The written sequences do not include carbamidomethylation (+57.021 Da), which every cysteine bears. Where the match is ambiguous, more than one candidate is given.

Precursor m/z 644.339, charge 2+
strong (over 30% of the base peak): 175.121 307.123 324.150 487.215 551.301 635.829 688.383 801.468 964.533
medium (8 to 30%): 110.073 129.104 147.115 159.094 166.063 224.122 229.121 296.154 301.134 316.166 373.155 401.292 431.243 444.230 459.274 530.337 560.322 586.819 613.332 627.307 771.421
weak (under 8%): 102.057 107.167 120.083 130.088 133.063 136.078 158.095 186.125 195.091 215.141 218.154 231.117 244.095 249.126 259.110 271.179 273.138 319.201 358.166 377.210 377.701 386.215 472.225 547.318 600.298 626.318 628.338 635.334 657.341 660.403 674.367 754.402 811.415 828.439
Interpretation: WHYIGNLQTR (90%)
Mods: none; Molecular formula: C59H86N18O15; Monoisotopic mass: 1286.6520 Da; Matched intensity: 55%; Neutral mass: 1286.663 Da
Annotated peaks: 175.121 [y1] | 688.383 [y6] | 801.468 [y7] | 964.533 [y8] | 551.301 [y9^2] | 324.150 [b2] | 487.215 [b3] | 600.298 [b4] | 158.095 [y1-NH3] | 296.154 [a2] | 635.334 [precursor-H2O^2] | 635.829 [precursor-NH3^2] | 273.138 [int HY-CO] | 301.134 [int HY] | 110.073 [imm H] | 136.078 [imm Y] | 159.094 [imm W]

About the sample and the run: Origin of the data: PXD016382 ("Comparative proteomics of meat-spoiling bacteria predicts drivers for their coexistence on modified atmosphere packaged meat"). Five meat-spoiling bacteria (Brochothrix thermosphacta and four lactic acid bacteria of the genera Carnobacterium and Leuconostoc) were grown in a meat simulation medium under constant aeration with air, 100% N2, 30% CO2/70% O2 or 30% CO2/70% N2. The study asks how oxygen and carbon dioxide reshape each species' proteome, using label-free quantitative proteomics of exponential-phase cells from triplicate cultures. Conditions of this sample: material: bacterial cells; medium: meat simulation medium; time: exponential growth phase. Proteolysis was carried out with trypsin. Acquisition: HCD on Q Exactive HF-X.